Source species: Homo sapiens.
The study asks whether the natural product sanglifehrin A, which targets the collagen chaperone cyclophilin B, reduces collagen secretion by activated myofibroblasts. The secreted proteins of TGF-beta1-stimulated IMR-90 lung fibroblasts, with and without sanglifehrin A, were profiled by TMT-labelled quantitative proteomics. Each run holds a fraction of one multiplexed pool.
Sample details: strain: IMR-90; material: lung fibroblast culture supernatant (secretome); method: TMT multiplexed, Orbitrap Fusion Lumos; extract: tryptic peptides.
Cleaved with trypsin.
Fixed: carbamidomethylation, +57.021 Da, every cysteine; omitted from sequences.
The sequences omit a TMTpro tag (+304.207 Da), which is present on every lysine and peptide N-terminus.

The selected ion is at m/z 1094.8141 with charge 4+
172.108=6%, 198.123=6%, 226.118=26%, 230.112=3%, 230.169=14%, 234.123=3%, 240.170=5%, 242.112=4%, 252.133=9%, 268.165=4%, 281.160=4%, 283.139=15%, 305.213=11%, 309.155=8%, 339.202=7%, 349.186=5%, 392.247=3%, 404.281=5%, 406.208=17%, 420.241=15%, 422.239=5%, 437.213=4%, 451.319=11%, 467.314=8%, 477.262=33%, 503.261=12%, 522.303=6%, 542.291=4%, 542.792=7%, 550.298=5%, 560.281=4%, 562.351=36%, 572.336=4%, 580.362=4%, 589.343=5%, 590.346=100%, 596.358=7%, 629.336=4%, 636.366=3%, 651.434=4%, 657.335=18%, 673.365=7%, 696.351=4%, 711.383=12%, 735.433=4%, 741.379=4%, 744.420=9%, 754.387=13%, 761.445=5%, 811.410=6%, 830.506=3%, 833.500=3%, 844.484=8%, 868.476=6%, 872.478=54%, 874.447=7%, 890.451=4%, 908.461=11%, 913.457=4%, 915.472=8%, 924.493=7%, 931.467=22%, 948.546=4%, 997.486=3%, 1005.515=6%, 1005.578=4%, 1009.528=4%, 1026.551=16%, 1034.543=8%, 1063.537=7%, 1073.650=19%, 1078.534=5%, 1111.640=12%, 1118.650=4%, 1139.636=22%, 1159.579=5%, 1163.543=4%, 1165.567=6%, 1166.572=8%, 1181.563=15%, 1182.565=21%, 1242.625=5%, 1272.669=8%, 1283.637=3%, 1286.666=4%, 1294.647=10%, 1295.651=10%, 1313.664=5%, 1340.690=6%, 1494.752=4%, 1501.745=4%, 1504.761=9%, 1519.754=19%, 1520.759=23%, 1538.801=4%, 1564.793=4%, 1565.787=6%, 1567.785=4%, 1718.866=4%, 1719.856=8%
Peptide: no reliable match